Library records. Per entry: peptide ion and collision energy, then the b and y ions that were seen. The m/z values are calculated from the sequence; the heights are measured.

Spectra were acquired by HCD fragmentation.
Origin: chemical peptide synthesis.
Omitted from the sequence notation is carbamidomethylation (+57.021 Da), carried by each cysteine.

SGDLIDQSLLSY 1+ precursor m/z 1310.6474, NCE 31
'182.081': 20 <y(1)>,
'260.088': 620 <b(3)>,
'269.113': 30 <y(2)>,
'373.172': 1000 <b(4)>,
'382.197': 30 <y(3)>,
'486.256': 680 <b(5)>,
'582.313': 30 <y(5)>,
'601.283': 320 <b(6)>,
'710.372': 30 <y(6)>,
'729.341': 250 <b(7)>,
'816.373': 470 <b(8)>,
'929.457': 190 <b(9)>,
'1042.542': 50 <b(10)>

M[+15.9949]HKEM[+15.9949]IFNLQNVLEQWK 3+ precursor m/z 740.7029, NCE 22
'532.239': 333 <b(8)^2>,
'588.781': 833 <b(9)^2>,
'590.293': 500 <y(4)>,
'652.810': 833 <b(10)^2>,
'703.377': 1000 <y(5)>,
'709.831': 500 <b(11)^2>,
'759.366': 1000 <b(12)^2>,
'802.446': 333 <y(6)>,
'815.908': 500 <b(13)^2>,
'880.429': 333 <b(14)^2>,
'916.489': 1000 <y(7)>,
'944.458': 500 <b(15)^2>,
'1037.498': 333 <b(16)^2>,
'1044.547': 667 <y(8)>

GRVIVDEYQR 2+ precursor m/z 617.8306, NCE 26
'175.119': 270 <y(1)>,
'214.130': 140 <b(2)>,
'303.178': 20 <y(2)>,
'313.198': 40 <b(3)>,
'426.282': 60 <b(4)>,
'466.241': 240 <y(3)>,
'525.351': 80 <b(5)>,
'595.283': 920 <y(4)>,
'640.378': 1000 <b(6)>,
'710.310': 140 <y(5)>,
'769.420': 280 <b(7)>,
'809.379': 140 <y(6)>,
'922.463': 120 <y(7)>,
'932.484': 100 <b(8)>,
'1021.531': 180 <y(8)>,
'1060.542': 130 <b(9)>

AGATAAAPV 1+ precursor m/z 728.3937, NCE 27
'215.139': 150 <y(2)>,
'286.176': 80 <y(3)>,
'301.151': 40 <b(4)>,
'357.213': 20 <y(4)>,
'372.188': 130 <b(5)>,
'428.250': 10 <y(5)>,
'443.225': 540 <b(6)>,
'514.262': 1000 <b(7)>,
'611.315': 20 <b(8)>

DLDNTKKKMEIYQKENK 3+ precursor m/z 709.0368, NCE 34
'147.113': 836 <y(1)>,
'229.118': 964 <b(2)>,
'261.156': 836 <y(2)>,
'344.145': 436 <b(3)>,
'390.198': 400 <y(3)>,
'405.211': 273 <y(6)^2>,
'472.264': 182 <b(8)^2>,
'518.293': 691 <y(4)>,
'537.784': 218 <b(9)^2>,
'559.236': 164 <b(5)>,
'591.795': 91 <y(9)^2>,
'602.306': 309 <b(10)^2>,
'646.352': 382 <y(5)>,
'655.842': 127 <y(10)^2>,
'658.848': 273 <b(11)^2>,
'719.890': 182 <y(11)^2>,
'783.937': 164 <y(12)^2>,
'804.409': 218 <b(13)^2>,
'809.415': 1000 <y(6)>,
'815.426': 182 <b(7)>,
'834.461': 109 <y(13)^2>,
'891.483': 164 <y(14)^2>,
'922.499': 345 <y(7)>,
'932.977': 218 <b(15)^2>,
'943.521': 146 <b(8)>,
'948.996': 455 <y(15)^2>,
'1051.542': 236 <y(8)>,
'1074.561': 255 <b(9)>,
'1182.582': 273 <y(9)>

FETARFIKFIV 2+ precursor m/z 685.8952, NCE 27
'231.170': 180 <y(2)>,
'277.118': 160 <b(2)>,
'378.166': 20 <b(3)>,
'378.239': 60 <y(3)>,
'433.232': 10 <b(7)^2>,
'497.279': 110 <b(8)^2>,
'506.334': 90 <y(4)>,
'547.840': 80 <y(9)^2>,
'570.814': 1000 <b(9)^2>,
'605.304': 40 <b(5)>,
'612.361': 20 <y(10)^2>,
'627.356': 910 <b(10)^2>,
'752.373': 30 <b(6)>,
'865.457': 360 <b(7)>,
'993.552': 420 <b(8)>,
'1094.672': 50 <y(9)>,
'1140.620': 170 <b(9)>

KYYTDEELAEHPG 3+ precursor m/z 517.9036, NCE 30
'173.092': 200 <y(2)>,
'255.619': 70 <y(5)^2>,
'310.151': 210 <y(3)>,
'312.161': 120 <y(6)^2>,
'439.194': 290 <y(4)>,
'455.229': 120 <b(3)>,
'465.198': 20 <b(7)^2>,
'510.231': 1000 <y(5)>,
'556.277': 70 <b(4)>,
'623.315': 410 <y(6)>,
'671.304': 350 <b(5)>,
'752.357': 100 <y(7)>,
'800.346': 330 <b(6)>,
'881.400': 10 <y(8)>,
'929.389': 520 <b(7)>,
'1042.473': 40 <b(8)>

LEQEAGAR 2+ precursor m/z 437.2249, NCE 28
'175.119': 70 <y(1)>,
'243.134': 330 <b(2)>,
'246.156': 30 <y(2)>,
'303.178': 170 <y(3)>,
'316.162': 110 <y(6)^2>,
'371.193': 50 <b(3)>,
'374.215': 320 <y(4)>,
'380.683': 30 <y(7)^2>,
'500.235': 10 <b(4)>,
'503.257': 360 <y(5)>,
'631.316': 1000 <y(6)>,
'760.358': 290 <y(7)>

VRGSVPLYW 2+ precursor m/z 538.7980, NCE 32
'205.097': 550 <y(1)>,
'256.177': 20 <b(2)>,
'298.679': 140 <b(6)^2>,
'368.160': 350 <y(2)>,
'400.230': 20 <b(4)>,
'499.299': 320 <b(5)>,
'578.297': 40 <y(4)>,
'596.352': 30 <b(6)>,
'709.436': 1000 <b(7)>,
'872.499': 580 <b(8)>